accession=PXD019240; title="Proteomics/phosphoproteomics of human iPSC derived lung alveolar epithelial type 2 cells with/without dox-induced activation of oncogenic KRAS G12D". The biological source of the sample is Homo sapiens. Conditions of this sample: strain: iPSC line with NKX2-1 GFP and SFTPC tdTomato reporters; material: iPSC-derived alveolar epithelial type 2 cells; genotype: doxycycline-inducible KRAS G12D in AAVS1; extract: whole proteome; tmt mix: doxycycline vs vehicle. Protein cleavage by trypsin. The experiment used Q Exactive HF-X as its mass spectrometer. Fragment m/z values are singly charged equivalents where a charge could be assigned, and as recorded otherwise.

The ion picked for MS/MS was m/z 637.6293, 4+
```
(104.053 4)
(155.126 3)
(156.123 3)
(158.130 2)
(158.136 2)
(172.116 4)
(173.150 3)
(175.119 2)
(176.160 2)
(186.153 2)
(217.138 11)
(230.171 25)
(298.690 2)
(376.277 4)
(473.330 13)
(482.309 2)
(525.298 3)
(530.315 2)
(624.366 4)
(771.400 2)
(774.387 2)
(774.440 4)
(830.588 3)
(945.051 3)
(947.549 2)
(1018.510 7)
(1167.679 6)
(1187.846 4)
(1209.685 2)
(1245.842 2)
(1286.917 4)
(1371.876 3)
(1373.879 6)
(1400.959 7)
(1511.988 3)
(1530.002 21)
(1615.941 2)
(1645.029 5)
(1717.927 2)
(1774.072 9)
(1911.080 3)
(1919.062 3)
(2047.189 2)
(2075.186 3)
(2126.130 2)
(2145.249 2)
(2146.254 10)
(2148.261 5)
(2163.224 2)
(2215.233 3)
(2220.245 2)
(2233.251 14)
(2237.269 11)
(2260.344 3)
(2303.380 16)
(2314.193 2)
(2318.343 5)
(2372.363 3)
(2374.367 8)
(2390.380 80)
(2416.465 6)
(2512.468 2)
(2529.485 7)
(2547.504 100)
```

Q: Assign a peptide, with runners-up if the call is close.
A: MLGK(+229.16)DEDENVK(+229.16)K(+229.16)PK(+229.16) [almost certain]

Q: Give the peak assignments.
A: 104.053 is immonium M; 217.138 is a2+; 230.171 is whole tag; 376.277 is y1+; 473.330 is y2+; 530.315 is internal GK(+229.16)D; 774.440 is b5+; 830.588 is y3+; 945.051 is y10++; 1018.510 is b7+; 1187.846 is y4+; 1286.917 is y5+; 1400.959 is y6+; 1511.988 is y7-H2O+; 1530.002 is y7+; 1645.029 is y8+; 1717.927 is b11+; 1774.072 is y9+; 2047.189 is a12+; 2075.186 is b12+; 2303.380 is y12+; 2416.465 is y13+; 2547.504 is precursor+

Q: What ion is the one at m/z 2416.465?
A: m/z 2416.465: y13+, the last 13 residues (LGKDEDENVKKPK), charge 1+.

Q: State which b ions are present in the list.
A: b5, b7, b11 and b12.

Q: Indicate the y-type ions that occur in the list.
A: y1, y2, y3, y4, y5, y6, y7, y8, y9, y10, y12 and y13.